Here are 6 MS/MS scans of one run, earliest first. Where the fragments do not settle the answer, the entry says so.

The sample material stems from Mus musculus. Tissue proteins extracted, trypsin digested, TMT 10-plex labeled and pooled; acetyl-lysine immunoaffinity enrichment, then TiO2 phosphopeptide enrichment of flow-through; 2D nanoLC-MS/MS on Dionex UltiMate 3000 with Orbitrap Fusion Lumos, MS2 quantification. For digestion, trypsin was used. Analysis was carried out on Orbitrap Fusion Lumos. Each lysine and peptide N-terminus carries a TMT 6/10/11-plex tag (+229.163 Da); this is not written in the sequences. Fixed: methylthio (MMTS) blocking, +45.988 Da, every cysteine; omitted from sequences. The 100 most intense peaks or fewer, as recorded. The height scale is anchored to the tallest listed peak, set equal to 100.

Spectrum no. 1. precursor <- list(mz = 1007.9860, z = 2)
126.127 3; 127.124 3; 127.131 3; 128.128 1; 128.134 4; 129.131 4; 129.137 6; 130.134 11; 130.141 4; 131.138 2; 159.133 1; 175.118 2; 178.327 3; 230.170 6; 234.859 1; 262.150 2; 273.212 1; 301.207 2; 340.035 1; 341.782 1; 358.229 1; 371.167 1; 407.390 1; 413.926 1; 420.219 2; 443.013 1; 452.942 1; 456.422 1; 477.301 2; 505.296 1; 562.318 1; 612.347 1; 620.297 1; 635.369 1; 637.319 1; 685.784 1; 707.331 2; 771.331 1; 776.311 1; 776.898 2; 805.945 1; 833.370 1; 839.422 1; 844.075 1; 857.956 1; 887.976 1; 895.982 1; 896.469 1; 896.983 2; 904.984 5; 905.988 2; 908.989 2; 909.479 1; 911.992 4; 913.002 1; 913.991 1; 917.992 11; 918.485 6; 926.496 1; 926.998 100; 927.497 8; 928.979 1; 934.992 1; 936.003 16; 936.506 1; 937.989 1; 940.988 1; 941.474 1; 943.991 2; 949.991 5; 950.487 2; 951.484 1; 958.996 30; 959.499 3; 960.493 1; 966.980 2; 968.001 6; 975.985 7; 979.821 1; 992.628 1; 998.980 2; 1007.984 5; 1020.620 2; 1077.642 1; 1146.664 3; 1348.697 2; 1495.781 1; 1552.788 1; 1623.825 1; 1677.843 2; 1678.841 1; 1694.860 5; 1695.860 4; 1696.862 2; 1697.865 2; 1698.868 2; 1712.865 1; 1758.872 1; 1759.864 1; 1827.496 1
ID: AGFGTKGS(+79.97)SSSM(+15.99)TSR
Posterior probability: 0.90
Matched intensity: 33%
Order not fixed by the main ion series: T5-K6, S9-T13
Peaks accounted for: 175.118 [y(1)]; 262.150 [y(2)]; 771.331 [y(7)]; 301.207 [b(1)]; 358.229 [b(2)]; 505.296 [b(3)]; 562.318 [b(4)]; 1020.620 [b(6)]; 1077.642 [b(7)]; 620.297 [y(6)-CH4SO]; 707.331 [y(7)-CH4SO]; 1146.664 [b(8)-H3PO4]; 273.212 [a(1)]; 477.301 [a(3)]; 992.628 [a(6)]; 958.996 [precursor-H3PO4++]; 975.985 [precursor-CH4SO++]; 998.980 [precursor-H2O++]; 1007.984 [precursor++]; 230.170 [tag ion]; 126.127 [reporter]; 127.124 [reporter]; 127.131 [reporter]; 128.128 [reporter]; 128.134 [reporter]; 129.131 [reporter]; 129.137 [reporter]; 130.134 [reporter]; 130.141 [reporter]; 131.138 [reporter]; 959.499 [precursor-H3PO4++ M+1]

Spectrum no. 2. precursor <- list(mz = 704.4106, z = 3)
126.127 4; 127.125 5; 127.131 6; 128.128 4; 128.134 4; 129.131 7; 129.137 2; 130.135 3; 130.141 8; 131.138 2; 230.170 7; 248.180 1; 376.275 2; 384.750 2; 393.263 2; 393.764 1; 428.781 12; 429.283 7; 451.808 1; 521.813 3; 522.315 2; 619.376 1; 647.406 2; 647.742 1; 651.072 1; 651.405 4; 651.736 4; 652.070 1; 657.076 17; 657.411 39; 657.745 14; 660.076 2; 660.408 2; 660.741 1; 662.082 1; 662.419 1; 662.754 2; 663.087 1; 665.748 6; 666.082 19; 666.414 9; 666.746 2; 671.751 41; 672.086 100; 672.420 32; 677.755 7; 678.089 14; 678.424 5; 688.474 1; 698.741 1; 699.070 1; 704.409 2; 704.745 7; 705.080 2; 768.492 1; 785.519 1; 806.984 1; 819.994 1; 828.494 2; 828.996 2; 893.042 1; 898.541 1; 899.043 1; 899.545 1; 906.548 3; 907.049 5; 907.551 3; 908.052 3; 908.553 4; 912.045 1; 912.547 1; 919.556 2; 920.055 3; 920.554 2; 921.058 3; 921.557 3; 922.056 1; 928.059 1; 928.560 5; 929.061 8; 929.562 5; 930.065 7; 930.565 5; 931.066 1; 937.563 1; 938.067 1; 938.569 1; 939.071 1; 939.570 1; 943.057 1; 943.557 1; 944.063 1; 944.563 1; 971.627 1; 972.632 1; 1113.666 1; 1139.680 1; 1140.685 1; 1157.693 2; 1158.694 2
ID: TKLTS(+79.97)GEAPGVRK
Posterior probability: 0.45
Next best: TKLT(+79.97)SGEAPGVRK (prob. 0.20); T(+79.97)KLTSGEAPGVRK (prob. 0.20)
The fragments leave the site open.
Peaks accounted for, assuming the first: 376.275 [y(1)]; 785.519 [y(5)]; 393.263 [y(5)++]; 428.781 [y(6)++]; 521.813 [y(8)++]; 688.474 [b(2)]; 451.808 [b(4)++]; 768.492 [y(5)-NH3]; 384.750 [y(5)-NH3++]; 971.627 [b(5)-H3PO4]; 1157.693 [b(7)-H3PO4]; 671.751 [precursor-H3PO4+++]; 698.741 [precursor-NH3+++]; 704.409 [precursor+++]; 230.170 [tag ion]; 126.127 [reporter]; 127.125 [reporter]; 127.131 [reporter]; 128.128 [reporter]; 128.134 [reporter]; 129.131 [reporter]; 129.137 [reporter]; 130.135 [reporter]; 130.141 [reporter]; 131.138 [reporter]; 393.764 [y(5)++ M+1]; 429.283 [y(6)++ M+1]; 522.315 [y(8)++ M+1]; 699.070 [precursor-NH3+++ M+1]; 972.632 [b(5)-H3PO4 M+1]; 1158.694 [b(7)-H3PO4 M+1]

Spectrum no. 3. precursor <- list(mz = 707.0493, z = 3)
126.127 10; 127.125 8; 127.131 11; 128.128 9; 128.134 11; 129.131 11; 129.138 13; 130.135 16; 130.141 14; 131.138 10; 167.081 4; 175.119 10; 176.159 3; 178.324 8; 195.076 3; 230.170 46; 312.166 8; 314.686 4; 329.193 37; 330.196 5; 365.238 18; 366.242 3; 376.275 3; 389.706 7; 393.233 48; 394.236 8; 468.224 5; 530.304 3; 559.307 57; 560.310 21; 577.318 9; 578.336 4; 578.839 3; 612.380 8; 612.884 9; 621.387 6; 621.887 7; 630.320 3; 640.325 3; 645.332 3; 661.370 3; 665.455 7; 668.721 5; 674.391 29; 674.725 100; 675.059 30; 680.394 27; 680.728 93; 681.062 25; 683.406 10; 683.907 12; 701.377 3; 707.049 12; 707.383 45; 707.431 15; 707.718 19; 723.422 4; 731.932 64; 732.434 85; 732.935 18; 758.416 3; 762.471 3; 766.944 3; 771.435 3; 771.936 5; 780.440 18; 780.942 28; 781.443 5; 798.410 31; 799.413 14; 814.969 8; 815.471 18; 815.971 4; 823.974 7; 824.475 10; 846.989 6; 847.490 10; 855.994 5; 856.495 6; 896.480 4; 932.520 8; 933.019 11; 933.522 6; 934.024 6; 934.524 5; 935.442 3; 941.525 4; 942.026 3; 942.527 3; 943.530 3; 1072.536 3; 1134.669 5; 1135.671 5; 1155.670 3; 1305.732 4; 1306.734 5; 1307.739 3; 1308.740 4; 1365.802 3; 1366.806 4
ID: YPS(+79.97)PPLKPATAEPGR
Posterior probability: 0.99
Matched intensity: 54%
Order not fixed by the main ion series: P2-S3, P5-L6, P8-A9, T10-E12, P13-G14
Peaks accounted for: 175.119 [y(1)]; 329.193 [y(3)]; 630.320 [y(6)]; 798.410 [y(8)]; 1155.670 [y(9)]; 578.336 [y(9)++]; 1365.802 [y(11)]; 683.406 [y(11)++]; 731.932 [y(12)++]; 393.233 [b(1)]; 661.370 [b(7)++]; 312.166 [y(3)-NH3]; 723.422 [y(12)-NH3++]; 814.969 [y(14)-H3PO4++]; 559.307 [b(3)-H3PO4]; 612.380 [b(7)-H3PO4++]; 846.989 [b(12)-H3PO4++]; 365.238 [a(1)]; 674.391 [precursor-H3PO4+++]; 701.377 [precursor-NH3+++]; 707.049 [precursor+++]; 665.455 [int. PPLK]; 230.170 [tag ion]; 126.127 [reporter]; 127.125 [reporter]; 127.131 [reporter]; 128.128 [reporter]; 128.134 [reporter]; 129.131 [reporter]; 129.138 [reporter]; 130.135 [reporter]; 130.141 [reporter]; 131.138 [reporter]; 330.196 [y(3) M+1]; 366.242 [a(1) M+1]; 394.236 [b(1) M+1]; 560.310 [b(3)-H3PO4 M+1]; 578.839 [y(9)++ M+1]; 612.884 [b(7)-H3PO4++ M+1]; 683.907 [y(11)++ M+1]; 732.434 [y(12)++ M+1]; 732.935 [y(12)++ M+2]; 799.413 [y(8) M+1]; 847.490 [b(12)-H3PO4++ M+1]; 1366.806 [y(11) M+1]

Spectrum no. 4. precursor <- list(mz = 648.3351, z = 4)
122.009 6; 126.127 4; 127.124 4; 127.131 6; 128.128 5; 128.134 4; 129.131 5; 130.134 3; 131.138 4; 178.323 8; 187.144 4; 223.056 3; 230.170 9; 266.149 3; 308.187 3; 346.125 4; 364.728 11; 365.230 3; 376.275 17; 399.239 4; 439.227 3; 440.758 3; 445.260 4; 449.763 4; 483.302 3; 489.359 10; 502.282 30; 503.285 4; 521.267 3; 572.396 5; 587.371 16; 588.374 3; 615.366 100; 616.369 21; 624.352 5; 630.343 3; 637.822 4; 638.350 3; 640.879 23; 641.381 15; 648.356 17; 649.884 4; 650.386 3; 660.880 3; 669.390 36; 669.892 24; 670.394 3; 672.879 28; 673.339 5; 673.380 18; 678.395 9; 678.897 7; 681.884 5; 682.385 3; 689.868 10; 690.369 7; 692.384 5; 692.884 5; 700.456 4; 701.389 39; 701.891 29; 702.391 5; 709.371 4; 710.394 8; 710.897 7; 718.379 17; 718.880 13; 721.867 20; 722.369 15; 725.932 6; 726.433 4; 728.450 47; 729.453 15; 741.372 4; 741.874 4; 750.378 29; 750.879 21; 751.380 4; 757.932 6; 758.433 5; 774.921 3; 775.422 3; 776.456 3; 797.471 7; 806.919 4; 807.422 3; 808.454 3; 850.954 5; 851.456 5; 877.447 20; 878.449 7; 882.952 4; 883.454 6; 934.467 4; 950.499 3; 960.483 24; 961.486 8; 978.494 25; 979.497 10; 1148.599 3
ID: NTGIICTIGPASRS(+79.97)VEM(+15.99)LK
Posterior probability: 0.55
Next best: NTGIICTIGPAS(+79.97)RSVEM(+15.99)LK (prob. 0.40)
The fragments leave the site open.
Peaks accounted for, assuming the first: 376.275 [y(1)]; 489.359 [y(2)]; 637.822 [y(8)++]; 673.339 [y(9)++]; 721.867 [y(10)++]; 750.378 [y(11)++]; 806.919 [y(12)++]; 445.260 [b(2)]; 502.282 [b(3)]; 615.366 [b(4)]; 728.450 [b(5)]; 877.447 [b(6)]; 978.494 [b(7)]; 1148.599 [b(9)]; 572.396 [y(3)-CH4SO]; 624.352 [y(9)-H3PO4++]; 672.879 [y(10)-H3PO4++]; 689.868 [y(10)-CH4SO++]; 701.389 [y(11)-H3PO4++]; 718.379 [y(11)-CH4SO++]; 741.372 [y(11)-H2O++]; 757.932 [y(12)-H3PO4++]; 774.921 [y(12)-CH4SO++]; 808.454 [y(13)-H3PO4++]; 882.952 [y(14)-H3PO4++]; 960.483 [b(7)-H2O]; 587.371 [a(4)]; 700.456 [a(5)]; 950.499 [a(7)]; 230.170 [tag ion]; 126.127 [reporter]; 127.124 [reporter]; 127.131 [reporter]; 128.128 [reporter]; 128.134 [reporter]; 129.131 [reporter]; 130.134 [reporter]; 131.138 [reporter]; 503.285 [b(3) M+1]; 588.374 [a(4) M+1]; 616.369 [b(4) M+1]; 673.380 [y(10)-H3PO4++ M+1]; 690.369 [y(10)-CH4SO++ M+1]; 701.891 [y(11)-H3PO4++ M+1]; 702.391 [y(11)-H3PO4++ M+2]; 718.880 [y(11)-CH4SO++ M+1]; 722.369 [y(10)++ M+1]; 729.453 [b(5) M+1]; 741.874 [y(11)-H2O++ M+1]; 750.879 [y(11)++ M+1]; 751.380 [y(11)++ M+2]; 758.433 [y(12)-H3PO4++ M+1]; 775.422 [y(12)-CH4SO++ M+1]; 807.422 [y(12)++ M+1]; 878.449 [b(6) M+1]; 883.454 [y(14)-H3PO4++ M+1]; 961.486 [b(7)-H2O M+1]; 979.497 [b(7) M+1]

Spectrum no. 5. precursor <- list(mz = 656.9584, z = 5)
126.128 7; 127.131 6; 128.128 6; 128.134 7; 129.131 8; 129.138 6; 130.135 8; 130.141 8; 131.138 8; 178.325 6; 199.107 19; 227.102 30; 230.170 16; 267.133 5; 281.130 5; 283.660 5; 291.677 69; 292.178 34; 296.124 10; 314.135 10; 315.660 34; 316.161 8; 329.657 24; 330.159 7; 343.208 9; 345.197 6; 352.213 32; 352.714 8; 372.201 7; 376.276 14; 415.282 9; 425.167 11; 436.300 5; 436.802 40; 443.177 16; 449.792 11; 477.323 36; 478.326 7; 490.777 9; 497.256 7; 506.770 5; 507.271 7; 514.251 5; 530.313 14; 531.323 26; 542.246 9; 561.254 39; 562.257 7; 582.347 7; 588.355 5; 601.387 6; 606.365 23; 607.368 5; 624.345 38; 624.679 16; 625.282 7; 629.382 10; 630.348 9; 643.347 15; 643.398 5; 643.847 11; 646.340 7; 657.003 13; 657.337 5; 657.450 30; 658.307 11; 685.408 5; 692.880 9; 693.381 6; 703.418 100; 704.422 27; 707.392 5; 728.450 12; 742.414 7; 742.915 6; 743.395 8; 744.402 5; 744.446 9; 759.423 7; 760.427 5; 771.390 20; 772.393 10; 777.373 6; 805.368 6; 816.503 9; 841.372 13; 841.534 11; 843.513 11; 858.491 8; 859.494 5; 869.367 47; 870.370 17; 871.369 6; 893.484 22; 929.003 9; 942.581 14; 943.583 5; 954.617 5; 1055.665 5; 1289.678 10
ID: DM(+15.99)S(+79.97)PLPESEVTLGKDVVILPETK
Posterior probability: 0.99
Matched intensity: 45%
Order not fixed by the main ion series: M2-L5, P6-I18
Peaks accounted for: 376.276 [y(1)]; 477.323 [y(2)]; 606.365 [y(3)]; 703.418 [y(4)]; 352.213 [y(4)++]; 816.503 [y(5)]; 345.197 [b(1)]; 869.367 [b(5)]; 1289.678 [b(19)++]; 588.355 [y(3)-H2O]; 685.408 [y(4)-H2O]; 343.208 [y(4)-H2O++]; 561.254 [b(3)-H3PO4]; 771.390 [b(5)-H3PO4]; 805.368 [b(5)-CH4SO]; 841.372 [a(5)]; 296.124 [int. PES-H2O]; 314.135 [int. PES]; 443.177 [int. PESE]; 530.313 [int. GKD]; 542.246 [int. PESEV]; 629.382 [int. GKDV]; 643.398 [int. LGKD]; 230.170 [tag ion]; 126.128 [reporter]; 127.131 [reporter]; 128.128 [reporter]; 128.134 [reporter]; 129.131 [reporter]; 129.138 [reporter]; 130.135 [reporter]; 130.141 [reporter]; 131.138 [reporter]; 352.714 [y(4)++ M+1]; 478.326 [y(2) M+1]; 562.257 [b(3)-H3PO4 M+1]; 607.368 [y(3) M+1]; 704.422 [y(4) M+1]; 772.393 [b(5)-H3PO4 M+1]; 870.370 [b(5) M+1]; 871.369 [b(5) M+2]

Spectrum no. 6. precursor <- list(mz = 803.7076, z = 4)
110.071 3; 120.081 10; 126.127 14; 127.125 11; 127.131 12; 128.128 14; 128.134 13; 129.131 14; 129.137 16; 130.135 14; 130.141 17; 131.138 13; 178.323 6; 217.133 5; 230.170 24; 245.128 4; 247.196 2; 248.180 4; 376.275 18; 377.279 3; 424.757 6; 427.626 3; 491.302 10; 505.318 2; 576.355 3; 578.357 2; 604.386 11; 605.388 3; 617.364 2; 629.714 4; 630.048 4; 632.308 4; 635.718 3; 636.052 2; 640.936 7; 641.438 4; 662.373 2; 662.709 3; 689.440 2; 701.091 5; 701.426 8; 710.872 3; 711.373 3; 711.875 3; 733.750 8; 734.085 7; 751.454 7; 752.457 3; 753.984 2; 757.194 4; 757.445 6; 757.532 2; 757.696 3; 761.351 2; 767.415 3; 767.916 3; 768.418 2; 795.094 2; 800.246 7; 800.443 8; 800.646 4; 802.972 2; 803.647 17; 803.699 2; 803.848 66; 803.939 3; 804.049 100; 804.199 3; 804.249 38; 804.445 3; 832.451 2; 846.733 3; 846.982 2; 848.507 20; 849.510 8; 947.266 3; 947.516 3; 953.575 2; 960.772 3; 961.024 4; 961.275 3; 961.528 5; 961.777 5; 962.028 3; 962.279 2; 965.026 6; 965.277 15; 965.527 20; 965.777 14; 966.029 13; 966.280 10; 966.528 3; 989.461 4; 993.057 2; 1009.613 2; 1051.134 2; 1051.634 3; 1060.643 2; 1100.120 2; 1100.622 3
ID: VAKPKS(+79.97)PEPEATLTFPFLDK
Posterior probability: 0.99
Matched intensity: 36%
Order not fixed by the main ion series: V1-F15
Peaks accounted for: 376.275 [y(1)]; 491.302 [y(2)]; 604.386 [y(3)]; 751.454 [y(4)]; 848.507 [y(5)]; 424.757 [y(5)++]; 640.936 [b(6)-H3PO4++]; 753.984 [b(8)-H3PO4++]; 993.057 [b(12)-H2O++]; 1009.613 [b(13)-H3PO4++]; 1100.120 [b(14)-H2O++]; 1100.622 [b(14)-NH3++]; 120.081 [imm. F]; 230.170 [tag ion]; 126.127 [reporter]; 127.125 [reporter]; 127.131 [reporter]; 128.128 [reporter]; 128.134 [reporter]; 129.131 [reporter]; 129.137 [reporter]; 130.135 [reporter]; 130.141 [reporter]; 131.138 [reporter]; 377.279 [y(1) M+1]; 605.388 [y(3) M+1]; 641.438 [b(6)-H3PO4++ M+1]; 752.457 [y(4) M+1]; 849.510 [y(5) M+1]